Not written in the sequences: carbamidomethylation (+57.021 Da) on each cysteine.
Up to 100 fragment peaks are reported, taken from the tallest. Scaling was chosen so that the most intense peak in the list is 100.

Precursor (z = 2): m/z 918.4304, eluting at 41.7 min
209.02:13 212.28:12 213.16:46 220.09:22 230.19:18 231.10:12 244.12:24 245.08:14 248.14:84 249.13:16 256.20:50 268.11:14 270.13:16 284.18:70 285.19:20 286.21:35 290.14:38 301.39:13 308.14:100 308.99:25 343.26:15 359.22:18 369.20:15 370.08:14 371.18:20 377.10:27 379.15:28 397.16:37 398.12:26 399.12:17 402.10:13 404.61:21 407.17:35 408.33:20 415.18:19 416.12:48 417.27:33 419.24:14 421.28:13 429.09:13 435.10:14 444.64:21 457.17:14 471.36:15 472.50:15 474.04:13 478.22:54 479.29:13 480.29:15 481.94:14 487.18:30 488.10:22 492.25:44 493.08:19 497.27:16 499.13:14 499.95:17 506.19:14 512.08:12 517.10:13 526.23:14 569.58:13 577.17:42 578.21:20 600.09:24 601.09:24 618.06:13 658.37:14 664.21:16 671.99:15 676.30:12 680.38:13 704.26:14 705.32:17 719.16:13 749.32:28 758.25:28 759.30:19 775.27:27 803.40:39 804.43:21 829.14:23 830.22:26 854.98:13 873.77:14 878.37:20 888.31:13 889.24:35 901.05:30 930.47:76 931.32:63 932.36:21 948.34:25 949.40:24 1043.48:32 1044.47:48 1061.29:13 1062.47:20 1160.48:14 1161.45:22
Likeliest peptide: SCEDPWLTASALAGETK - good
PTMs: only the fixed ones
Molecular formula: C78H122N20O29S
Intensity explained: 11%
Bonds covered: 3 of 16
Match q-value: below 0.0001
Protein: Alkanesulfonate monooxygenase (ssuD, P40402)
Species: Bacillus subtilis
Neutral mass: 1834.846 Da
Order not shown by the fragments: S1-D4, P5-W6, T8-K17
Peak annotations:
b4	492.25
b6	775.27
b7	888.31
a2	220.09
b2-H2O or y2-H2O	230.19
b2 or y2	248.14
b3-H2O or y3-H2O	359.22
b3 or y3	377.10
b4+i	493.08

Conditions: Sample species: Bacillus subtilis subsp. subtilis NCIB 3610 = ATCC 6051 = DSM 10. Protein cleavage by trypsin. Tandem mass spectra were obtained by HCD. The fragment scans are low resolution (about ±0.5 m/z).